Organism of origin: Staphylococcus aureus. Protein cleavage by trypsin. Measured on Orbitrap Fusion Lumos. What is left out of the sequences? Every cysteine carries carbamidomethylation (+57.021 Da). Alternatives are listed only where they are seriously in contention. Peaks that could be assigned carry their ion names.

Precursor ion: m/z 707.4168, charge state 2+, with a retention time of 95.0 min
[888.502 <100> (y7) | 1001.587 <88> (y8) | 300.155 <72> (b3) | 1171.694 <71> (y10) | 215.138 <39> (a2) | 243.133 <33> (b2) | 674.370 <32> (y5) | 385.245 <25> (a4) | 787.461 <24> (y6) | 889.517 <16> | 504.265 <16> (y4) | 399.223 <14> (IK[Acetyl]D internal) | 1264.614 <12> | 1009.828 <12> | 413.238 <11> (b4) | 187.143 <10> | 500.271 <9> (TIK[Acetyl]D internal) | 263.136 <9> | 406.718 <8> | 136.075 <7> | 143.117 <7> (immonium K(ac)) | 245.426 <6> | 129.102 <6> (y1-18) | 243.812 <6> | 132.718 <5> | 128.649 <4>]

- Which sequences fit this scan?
  LEGLITIK[Acetyl]DIEK
Assignment confidence: 0.90
Competing matches: none

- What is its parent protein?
  Inosine-5'-monophosphate dehydrogenase (guaB, P65169), residues 194 to 205.

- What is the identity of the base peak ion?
  Ion y7 is the peak at m/z 888.502: the last 7 residues (TIKDIEK), charge 1+.

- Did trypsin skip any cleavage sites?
  Missed sites: 0.